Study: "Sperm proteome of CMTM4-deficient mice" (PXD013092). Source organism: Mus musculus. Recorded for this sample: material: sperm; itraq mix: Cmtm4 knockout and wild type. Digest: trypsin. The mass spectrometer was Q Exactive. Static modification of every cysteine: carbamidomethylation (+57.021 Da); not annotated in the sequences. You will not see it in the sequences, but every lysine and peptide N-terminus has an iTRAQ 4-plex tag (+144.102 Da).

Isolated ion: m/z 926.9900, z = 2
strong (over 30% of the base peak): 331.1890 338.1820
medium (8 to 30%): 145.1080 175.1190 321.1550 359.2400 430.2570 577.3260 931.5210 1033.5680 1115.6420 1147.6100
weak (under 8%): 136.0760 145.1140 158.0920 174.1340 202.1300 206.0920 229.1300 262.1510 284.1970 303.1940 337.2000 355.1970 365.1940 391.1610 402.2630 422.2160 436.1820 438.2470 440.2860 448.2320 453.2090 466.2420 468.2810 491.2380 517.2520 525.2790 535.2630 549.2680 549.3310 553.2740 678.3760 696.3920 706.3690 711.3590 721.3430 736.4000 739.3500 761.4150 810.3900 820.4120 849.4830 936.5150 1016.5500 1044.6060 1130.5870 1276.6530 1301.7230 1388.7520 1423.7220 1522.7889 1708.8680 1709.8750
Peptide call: WVFENPSLGILDYR (prob. 99%)
Modified residues: only the fixed ones; Chemical formula: C85[13C]3H129N20[15N]O23; Monoisotopic mass: 1851.9641 Da; Share of listed intensity explained: 70%; Bonds covered: 11 of 13; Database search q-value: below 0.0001; Protein: LCN6 isoform beta (Lcn6, G8XSM1); Location: 96-109; Protein's organism: Mus musculus; Precursor neutral mass: 1851.965 Da; Order not fixed by the main ion series: G9-L11
Labelled peaks:
136.0760 immonium Y
145.1080 cleaved tag
158.0920 y1-NH3
175.1190 y1
284.1970 LGI internal
303.1940 a1
321.1550 y2-NH3
331.1890 b1
338.1820 y2
355.1970 PSLG internal
391.1610 FEN internal
402.2630 a2
430.2570 b2
436.1820 y3-NH3
453.2090 y3
468.2810 PSLGI internal
549.2680 y4-NH3
549.3310 a3
577.3260 b3
678.3760 a4
706.3690 b4
736.4000 y6
820.4120 b5
849.4830 y7
936.5150 y8
1016.5500 y9-NH3
1033.5680 y9
1130.5870 y10-NH3
1147.6100 y10
1276.6530 y11
1423.7220 y12
1522.7889 y13